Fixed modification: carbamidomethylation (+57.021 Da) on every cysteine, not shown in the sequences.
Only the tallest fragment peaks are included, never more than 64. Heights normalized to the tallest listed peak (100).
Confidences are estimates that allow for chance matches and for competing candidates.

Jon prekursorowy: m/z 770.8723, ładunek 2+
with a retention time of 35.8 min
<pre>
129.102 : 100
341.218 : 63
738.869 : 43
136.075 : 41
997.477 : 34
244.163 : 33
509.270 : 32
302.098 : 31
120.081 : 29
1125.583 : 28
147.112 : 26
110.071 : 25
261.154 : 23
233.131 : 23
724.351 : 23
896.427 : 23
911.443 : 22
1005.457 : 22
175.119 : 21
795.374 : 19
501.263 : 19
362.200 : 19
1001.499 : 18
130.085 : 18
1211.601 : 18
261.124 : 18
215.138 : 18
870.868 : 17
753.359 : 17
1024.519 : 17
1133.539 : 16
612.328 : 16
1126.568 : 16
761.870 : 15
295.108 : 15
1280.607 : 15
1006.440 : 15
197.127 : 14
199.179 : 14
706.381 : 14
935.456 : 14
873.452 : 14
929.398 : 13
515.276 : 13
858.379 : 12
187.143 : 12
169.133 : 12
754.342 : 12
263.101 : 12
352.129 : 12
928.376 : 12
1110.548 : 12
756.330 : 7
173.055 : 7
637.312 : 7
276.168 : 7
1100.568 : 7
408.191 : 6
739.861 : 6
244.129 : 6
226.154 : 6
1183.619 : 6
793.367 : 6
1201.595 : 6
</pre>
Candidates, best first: {"M[+15.9949]IFKDDYPSSPPK": "99%"}
Elemental formula: C70H105N15O22S
Theoretical neutral mass: 1539.7279 Da
Precursor error: +1.4 ppm
Intensity explained: 41%
Backbone bonds with an ion: 7 of 12
Residues whose order the peaks leave open: M1-I2, K4-Y7
Peak identities:
- y1, 147.112
- y2, 244.163
- y3, 341.218
- y5, 515.276
- y6, 612.328
- y10, 1133.539
- y11, 1280.607
- b2, 261.124
- b3, 408.191
- b7, 929.398
- y1-H2O, 129.102
- y1-NH3, 130.085
- y2-H2O, 226.154
- b2-CH4SO, 197.127
- a2, 233.131
- p-CH4SO²⁺, 738.869
- imm. F, 120.081
- imm. Y, 136.075

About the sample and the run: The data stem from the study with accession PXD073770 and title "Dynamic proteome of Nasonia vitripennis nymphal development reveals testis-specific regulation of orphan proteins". Source species: Nasonia vitripennis. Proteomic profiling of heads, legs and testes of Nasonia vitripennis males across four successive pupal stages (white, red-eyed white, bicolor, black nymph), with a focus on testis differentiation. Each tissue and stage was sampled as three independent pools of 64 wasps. Proteolysis was carried out with trypsin. Spectrometer: Q Exactive HF.